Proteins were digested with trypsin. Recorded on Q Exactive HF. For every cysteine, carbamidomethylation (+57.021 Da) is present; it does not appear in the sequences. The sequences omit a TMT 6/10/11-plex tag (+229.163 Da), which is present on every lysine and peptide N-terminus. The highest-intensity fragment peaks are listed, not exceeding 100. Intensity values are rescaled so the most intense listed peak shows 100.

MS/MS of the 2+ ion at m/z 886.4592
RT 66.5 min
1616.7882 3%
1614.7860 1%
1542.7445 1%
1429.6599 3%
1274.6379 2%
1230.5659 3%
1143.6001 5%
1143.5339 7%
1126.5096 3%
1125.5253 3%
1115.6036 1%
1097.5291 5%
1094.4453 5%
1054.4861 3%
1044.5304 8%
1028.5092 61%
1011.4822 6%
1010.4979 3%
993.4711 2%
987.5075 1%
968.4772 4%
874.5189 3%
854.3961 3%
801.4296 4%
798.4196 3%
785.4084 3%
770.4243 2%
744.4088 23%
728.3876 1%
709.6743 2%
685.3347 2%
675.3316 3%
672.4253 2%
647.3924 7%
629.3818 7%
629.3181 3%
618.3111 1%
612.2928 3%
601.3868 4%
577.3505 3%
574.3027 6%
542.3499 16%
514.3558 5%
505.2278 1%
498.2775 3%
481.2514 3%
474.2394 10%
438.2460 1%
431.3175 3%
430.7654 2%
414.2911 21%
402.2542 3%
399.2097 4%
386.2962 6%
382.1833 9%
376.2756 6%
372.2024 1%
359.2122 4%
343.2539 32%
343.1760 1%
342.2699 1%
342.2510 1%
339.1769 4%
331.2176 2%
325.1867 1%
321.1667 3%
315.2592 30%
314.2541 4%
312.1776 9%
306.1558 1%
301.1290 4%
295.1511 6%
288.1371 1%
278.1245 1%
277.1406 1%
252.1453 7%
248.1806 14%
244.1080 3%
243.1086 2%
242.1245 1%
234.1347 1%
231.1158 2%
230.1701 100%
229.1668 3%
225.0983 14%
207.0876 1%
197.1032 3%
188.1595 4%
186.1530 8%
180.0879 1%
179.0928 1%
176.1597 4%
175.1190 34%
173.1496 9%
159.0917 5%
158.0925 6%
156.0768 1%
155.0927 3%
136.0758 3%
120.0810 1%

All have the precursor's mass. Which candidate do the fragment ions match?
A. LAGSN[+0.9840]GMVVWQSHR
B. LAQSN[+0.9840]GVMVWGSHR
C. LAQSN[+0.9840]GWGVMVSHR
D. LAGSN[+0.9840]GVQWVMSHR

Choice C, LAQSN[+0.9840]GWGVMVSHR. Count of matched b and y ions: 6 for A, 13 for B, 21 for C and 8 for D.

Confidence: 99%
Ion assignments: 158.0925 -> y1-NH3; 159.0917 -> Imm-W; 175.1190 -> y1; 197.1032 -> int SH-CO; 207.0876 -> int SH-H2O; 225.0983 -> int SH; 230.1701 -> cleaved tag; 231.1158 -> int VM; 244.1080 -> int GW; 288.1371 -> int GVM; 295.1511 -> y2-NH3; 301.1290 -> int GWG; 312.1776 -> y2; 315.2592 -> a1; 343.1760 -> int WGV; 343.2539 -> b1; 382.1833 -> y3-NH3; 386.2962 -> a2; 399.2097 -> y3; 414.2911 -> b2; 481.2514 -> y4-NH3; 498.2775 -> y4; 514.3558 -> a3; 542.3499 -> b3; 601.3868 -> a4; 612.2928 -> y5-NH3; 629.3181 -> y5; 629.3818 -> b4; 728.3876 -> y6; 744.4088 -> b5; 785.4084 -> y7; 801.4296 -> b6; 987.5075 -> b7; 1010.4979 -> y9-H2O; 1011.4822 -> y9-NH3; 1028.5092 -> y9; 1044.5304 -> b8; 1115.6036 -> a9; 1125.5253 -> y10-H2O; 1126.5096 -> y10-NH3; 1143.5339 -> y10; 1143.6001 -> b9; 1230.5659 -> y11; 1274.6379 -> b10; 1429.6599 -> y13